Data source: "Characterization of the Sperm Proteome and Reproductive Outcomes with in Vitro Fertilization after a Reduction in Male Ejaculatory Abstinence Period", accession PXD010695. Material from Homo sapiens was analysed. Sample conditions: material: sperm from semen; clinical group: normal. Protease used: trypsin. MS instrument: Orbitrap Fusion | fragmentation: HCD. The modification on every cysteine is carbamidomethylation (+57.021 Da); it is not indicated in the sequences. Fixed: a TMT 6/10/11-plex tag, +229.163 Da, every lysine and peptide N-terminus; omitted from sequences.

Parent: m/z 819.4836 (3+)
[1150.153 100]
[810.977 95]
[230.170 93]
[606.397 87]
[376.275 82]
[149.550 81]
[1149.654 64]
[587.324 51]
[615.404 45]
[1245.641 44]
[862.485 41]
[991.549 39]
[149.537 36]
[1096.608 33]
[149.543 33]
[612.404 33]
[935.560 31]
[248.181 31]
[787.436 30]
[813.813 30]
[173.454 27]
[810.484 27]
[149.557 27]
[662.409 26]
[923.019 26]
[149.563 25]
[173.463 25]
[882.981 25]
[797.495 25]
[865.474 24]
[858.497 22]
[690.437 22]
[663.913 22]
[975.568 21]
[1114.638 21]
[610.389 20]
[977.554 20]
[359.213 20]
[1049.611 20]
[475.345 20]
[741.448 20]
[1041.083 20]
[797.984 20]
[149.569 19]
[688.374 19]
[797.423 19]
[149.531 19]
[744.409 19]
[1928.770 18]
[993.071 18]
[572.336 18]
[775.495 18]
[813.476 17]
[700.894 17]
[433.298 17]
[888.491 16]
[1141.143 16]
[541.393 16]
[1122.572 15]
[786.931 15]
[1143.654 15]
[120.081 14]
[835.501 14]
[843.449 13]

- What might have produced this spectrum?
  ELDTVTLEDIKEHVK (99%)

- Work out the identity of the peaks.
  230.170 = whole tag, 359.213 = b1+, 376.275 = y1+, 475.345 = y2+, 587.324 = b3+, 606.397 = y6++, 612.404 = y3+, 663.913 = y7++, 688.374 = b4+, 741.448 = y4+, 787.436 = b5+, 813.476 = p-H2O+++, 813.813 = p-NH3+++, 835.501 = y10++, 858.497 = b11++, 888.491 = b6+, 923.019 = b12++, 935.560 = y12++, 991.549 = b13++, 993.071 = y13++, 1041.083 = b14++, 1049.611 = y14++, 1245.641 = b9+

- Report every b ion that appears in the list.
  b1, b3, b4, b5, b6, b9, b11, b12, b13 and b14.